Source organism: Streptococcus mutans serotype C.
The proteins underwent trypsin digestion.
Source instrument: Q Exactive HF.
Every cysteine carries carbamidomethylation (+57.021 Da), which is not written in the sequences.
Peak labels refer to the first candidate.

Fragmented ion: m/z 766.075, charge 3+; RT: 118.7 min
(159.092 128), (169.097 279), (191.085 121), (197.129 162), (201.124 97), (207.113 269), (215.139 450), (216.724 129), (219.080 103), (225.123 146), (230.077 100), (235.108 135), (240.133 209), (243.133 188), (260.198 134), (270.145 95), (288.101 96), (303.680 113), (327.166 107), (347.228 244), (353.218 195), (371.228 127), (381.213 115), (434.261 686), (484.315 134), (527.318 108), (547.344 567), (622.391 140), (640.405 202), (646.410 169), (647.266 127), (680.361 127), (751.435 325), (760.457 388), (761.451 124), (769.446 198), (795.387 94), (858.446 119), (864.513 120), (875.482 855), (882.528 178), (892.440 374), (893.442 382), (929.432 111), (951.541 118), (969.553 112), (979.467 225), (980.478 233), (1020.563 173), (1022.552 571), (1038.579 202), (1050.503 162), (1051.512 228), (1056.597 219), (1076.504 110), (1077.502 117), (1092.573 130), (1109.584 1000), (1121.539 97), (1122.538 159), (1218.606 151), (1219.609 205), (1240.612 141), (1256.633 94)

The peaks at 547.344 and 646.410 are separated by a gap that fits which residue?
The match is valine (V): gap 99.066, residue mass 99.068.

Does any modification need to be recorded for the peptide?
No, none.

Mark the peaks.
191.085 (internal-SM-CO); 201.124 (internal-LS); 207.113 (internal-SF-CO); 215.139 (a2); 219.080 (internal-SM); 225.123 (b2-H2O); 230.077 (internal-DN); 235.108 (internal-SF); 243.133 (b2); 260.198 (y2); 347.228 (y3); 353.218 (internal-KLE-H2O); 371.228 (internal-KLE); 381.213 (b4-H2O); 434.261 (y4); 484.315 (internal-KLEL); 527.318 (b5); 547.344 (y5); 622.391 (b6-H2O); 640.405 (b6); 646.410 (y6); 751.435 (b7-H2O); 760.457 (y7); 769.446 (b7); 858.446 (y8-NH3); 864.513 (b8-H2O); 875.482 (y8); 882.528 (b8); 951.541 (b9-H2O); 969.553 (b9); 1022.552 (y9); 1038.579 (b10-H2O); 1056.597 (b10); 1109.584 (y10); 1240.612 (y11)

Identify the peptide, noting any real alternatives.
{"ELGVKLELSSMSFDNVLSSLK": 0.99}
Another precursor seems to contribute: WGISDIEAGFPAASPDSFEAVK [z=3] - 680.361 (y6); 795.387 (y7); 892.440 (y8); 929.432 (b9); 979.467 (y9); 1050.503 (y10); 1076.504 (b10); 1121.539 (y11); 1218.606 (y12)